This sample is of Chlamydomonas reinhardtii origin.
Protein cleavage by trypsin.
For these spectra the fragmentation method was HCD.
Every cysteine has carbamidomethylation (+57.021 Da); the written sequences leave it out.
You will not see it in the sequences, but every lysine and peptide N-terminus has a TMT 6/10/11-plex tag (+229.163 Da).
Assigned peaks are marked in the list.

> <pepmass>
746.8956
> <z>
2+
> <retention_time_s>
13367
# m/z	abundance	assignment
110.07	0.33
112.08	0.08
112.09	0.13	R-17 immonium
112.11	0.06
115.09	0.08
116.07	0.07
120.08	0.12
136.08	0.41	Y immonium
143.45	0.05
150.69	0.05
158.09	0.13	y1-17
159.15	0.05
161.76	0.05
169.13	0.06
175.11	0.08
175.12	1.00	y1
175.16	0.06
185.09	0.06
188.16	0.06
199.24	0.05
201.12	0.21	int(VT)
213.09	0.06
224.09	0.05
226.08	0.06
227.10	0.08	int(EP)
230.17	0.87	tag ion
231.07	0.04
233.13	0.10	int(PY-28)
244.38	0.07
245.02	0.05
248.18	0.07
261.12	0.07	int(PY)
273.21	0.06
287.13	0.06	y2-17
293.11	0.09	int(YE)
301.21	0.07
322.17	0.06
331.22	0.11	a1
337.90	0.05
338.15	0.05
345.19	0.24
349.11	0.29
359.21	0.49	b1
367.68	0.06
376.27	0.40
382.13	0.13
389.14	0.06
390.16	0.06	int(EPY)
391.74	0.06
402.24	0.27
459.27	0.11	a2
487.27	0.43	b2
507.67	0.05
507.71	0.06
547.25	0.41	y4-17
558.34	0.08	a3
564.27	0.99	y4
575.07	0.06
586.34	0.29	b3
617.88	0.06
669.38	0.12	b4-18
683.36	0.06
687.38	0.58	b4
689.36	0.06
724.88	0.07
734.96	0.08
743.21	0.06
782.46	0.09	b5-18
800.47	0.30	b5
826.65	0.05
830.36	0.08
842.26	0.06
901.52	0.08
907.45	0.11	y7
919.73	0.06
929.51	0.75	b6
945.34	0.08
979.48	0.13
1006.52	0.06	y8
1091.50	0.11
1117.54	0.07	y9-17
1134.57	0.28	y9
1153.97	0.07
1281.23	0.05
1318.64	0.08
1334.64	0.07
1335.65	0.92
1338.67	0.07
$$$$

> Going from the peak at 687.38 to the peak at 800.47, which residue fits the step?
The interval measures 113.09 and matches leucine or isoleucine (L/I), residue mass 113.08.

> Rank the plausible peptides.
- EQVTLEPYER (99%)

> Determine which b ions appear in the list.
b1, b2, b3, b4, b5 and b6.

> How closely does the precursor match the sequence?
Using the theoretical m/z of 746.8959, one obtains an error of -0.4 ppm.

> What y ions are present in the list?
y1, y4, y7, y8 and y9.